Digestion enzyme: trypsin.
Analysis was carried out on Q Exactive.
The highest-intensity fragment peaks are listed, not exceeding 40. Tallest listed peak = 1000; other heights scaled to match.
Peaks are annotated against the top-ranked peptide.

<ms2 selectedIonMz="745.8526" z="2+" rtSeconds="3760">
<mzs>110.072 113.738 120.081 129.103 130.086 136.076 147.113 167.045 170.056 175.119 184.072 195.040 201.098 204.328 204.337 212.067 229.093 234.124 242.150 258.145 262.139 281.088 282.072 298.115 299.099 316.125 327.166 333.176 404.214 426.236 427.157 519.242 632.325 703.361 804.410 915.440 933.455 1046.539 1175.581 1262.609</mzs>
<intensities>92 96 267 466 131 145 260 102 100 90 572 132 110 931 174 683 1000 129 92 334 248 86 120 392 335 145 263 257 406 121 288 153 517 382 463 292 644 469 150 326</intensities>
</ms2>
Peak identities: 129.103 [y1-H2O]; 130.086 [y1-NH3]; 147.113 [y1]; 201.098 [a2]; 212.067 [b2-NH3]; 229.093 [b2]; 262.139 [y2]; 298.115 [b3-H2O]; 299.099 [b3-NH3]; 316.125 [b3]; 333.176 [y3]; 404.214 [y4]; 427.157 [b4-H2O]; 519.242 [y5]; 632.325 [y6]; 703.361 [y7]; 804.410 [y8]; 915.440 [y9-H2O]; 933.455 [y9]; 1046.539 [y10]; 1175.581 [y11]; 1262.609 [y12]
Peptide: NNSELETALDAADK - 0.99
Elemental formula: C60H99N17O27; Theoretical neutral mass: 1489.6896 Da; Precursor error: +0.7 ppm; Precursor neutral mass: 1489.691 Da